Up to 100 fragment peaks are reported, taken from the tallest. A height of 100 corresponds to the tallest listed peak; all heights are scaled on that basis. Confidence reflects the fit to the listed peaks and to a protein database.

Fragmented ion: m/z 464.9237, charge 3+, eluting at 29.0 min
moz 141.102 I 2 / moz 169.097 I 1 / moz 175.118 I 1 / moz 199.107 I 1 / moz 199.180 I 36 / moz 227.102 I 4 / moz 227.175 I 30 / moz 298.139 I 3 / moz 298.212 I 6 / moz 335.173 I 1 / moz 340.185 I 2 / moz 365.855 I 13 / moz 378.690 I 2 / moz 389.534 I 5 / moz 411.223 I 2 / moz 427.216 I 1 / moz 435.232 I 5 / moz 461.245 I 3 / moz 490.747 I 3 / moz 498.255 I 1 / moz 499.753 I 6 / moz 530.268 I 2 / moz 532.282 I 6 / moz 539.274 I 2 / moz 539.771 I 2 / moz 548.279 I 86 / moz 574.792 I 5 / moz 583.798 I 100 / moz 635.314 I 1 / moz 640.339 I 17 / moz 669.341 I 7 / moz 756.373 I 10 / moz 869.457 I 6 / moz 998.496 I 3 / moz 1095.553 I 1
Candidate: ILAPELSHANATR
Conf.: firm
Mods: none
Molecular formula: C60H101N19O19
Calculated monoisotopic mass: 1391.7521 Da
Precursor error: -2.0 ppm
Matched intensity: 99%
Neutral mass: 1391.749 Da
Stretches of unproven order: N10-T12
Fragment ions: y1+ = 175.118, y4+ = 461.245, y5+ = 532.282, y6+ = 669.341, y6++ = 335.173, y7+ = 756.373, y7++ = 378.690, y8+ = 869.457, y8++ = 435.232, y9+ = 998.496, y9++ = 499.753, y10+ = 1095.553, y10++ = 548.279, y10+++ = 365.855, y11++ = 583.798, y11+++ = 389.534, y12++ = 640.339, b2+ = 227.175, b3+ = 298.212, y9-H2O++ = 490.747, y10-H2O++ = 539.274, y10-NH3++ = 539.771, y11-H2O++ = 574.792, a2+ = 199.180, internal AP-CO = 141.102, internal AP = 169.097, internal PE-CO = 199.107, internal PE = 227.102, internal APE = 298.139, internal PEL = 340.185, internal LAPE = 411.223, internal PELS = 427.216, internal PELSHA = 635.314

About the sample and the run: Sample details: run type: standard. Fragmentation mode: HCD. The sample consists of synthetic peptides.